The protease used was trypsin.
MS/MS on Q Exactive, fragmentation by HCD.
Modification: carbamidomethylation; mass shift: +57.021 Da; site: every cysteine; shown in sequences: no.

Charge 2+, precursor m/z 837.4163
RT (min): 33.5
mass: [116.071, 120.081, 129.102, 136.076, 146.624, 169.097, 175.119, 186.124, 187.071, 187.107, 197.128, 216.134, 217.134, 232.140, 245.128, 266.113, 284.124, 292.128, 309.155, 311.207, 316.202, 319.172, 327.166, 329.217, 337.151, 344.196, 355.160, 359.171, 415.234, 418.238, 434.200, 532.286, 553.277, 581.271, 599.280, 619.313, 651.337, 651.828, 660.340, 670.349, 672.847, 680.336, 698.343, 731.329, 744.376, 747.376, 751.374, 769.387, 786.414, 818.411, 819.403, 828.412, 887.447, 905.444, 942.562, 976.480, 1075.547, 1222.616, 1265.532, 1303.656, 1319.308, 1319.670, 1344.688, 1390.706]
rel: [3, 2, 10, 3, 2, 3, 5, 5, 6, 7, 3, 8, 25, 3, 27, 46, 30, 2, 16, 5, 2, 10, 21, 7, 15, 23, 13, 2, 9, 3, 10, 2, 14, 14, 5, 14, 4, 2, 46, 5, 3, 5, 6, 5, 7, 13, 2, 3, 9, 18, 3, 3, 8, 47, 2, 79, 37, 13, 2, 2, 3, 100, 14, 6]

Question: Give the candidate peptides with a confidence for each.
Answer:
1. EGPAPFVASAQSNVSGR	0.99

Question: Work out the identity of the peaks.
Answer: 120.08 (Imm-F), 169.10 (PA internal), 175.12 (y1), 187.07 (b2), 187.11 (VS internal), 217.13 (PF-CO internal), 232.14 (y2), 245.13 (PF internal), 266.11 (b3-H2O), 284.12 (b3), 319.17 (y3), 327.17 (a4), 337.15 (b4-H2O), 344.20 (PFV internal), 355.16 (b4), 415.23 (APFV internal), 418.24 (y4), 434.20 (b5-H2O), 532.29 (y5), 581.27 (b6-H2O), 599.28 (b6), 619.31 (y6), 651.34 (y13-H2O++), 651.83 (y13-NH3++), 660.34 (y13++), 680.34 (b7-H2O), 698.34 (b7), 744.38 (y15++), 747.38 (y7), 751.37 (b8-H2O), 769.39 (b8), 818.41 (y8), 828.41 (p-H2O++), 905.44 (y9), 976.48 (y10), 1075.55 (y11), 1222.62 (y12), 1319.67 (y13), 1390.71 (y14)

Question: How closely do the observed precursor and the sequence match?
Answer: The theoretical value, m/z 837.4157, yields a relative error of +0.7 ppm.